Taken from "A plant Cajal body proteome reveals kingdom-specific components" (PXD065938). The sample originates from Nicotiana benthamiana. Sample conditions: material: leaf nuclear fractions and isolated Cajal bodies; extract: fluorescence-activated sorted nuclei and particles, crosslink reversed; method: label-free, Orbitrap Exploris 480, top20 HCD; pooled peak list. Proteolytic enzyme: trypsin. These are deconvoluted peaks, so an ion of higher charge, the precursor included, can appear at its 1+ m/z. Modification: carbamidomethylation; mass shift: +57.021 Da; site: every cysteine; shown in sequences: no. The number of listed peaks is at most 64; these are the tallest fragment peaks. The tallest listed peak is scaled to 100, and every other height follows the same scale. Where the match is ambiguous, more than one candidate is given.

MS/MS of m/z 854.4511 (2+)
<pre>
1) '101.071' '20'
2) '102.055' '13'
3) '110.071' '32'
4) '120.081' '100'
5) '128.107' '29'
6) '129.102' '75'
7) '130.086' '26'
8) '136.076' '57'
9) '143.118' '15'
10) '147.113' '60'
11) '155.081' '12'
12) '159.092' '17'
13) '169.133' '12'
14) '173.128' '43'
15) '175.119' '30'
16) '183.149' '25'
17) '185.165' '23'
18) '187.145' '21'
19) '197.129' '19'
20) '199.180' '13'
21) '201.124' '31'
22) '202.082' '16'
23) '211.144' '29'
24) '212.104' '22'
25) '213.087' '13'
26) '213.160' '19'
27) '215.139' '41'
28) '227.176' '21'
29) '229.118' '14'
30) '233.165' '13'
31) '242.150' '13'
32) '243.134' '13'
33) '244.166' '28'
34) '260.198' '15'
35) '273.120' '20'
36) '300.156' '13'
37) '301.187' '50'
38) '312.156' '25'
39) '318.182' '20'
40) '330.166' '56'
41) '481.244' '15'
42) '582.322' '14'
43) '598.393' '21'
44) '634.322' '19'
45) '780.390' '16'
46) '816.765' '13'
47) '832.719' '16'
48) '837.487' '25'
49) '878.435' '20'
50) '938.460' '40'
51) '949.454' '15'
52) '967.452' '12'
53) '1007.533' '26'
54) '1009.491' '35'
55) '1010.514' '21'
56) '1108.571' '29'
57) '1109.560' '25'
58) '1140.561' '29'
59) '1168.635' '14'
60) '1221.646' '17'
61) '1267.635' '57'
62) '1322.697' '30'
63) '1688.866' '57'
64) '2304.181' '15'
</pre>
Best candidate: NSALTLVASAASAFDAAK
Certainty: 0.99
Calculated mass: 1706.8839 Da; Explained intensity: 30%; Bonds covered: 9 of 17; Observed mass: 1706.888 Da
Peaks accounted for:
147.11 → y1
780.39 → y8
938.46 → y10
1009.49 → y11
1108.57 → y12
1221.65 → y13
1322.70 → y14
202.08 → b2
273.12 → b3
129.10 → y1-H2O
130.09 → y1-NH3
201.12 → y2-NH3
582.32 → b6-H2O
120.08 → immonium F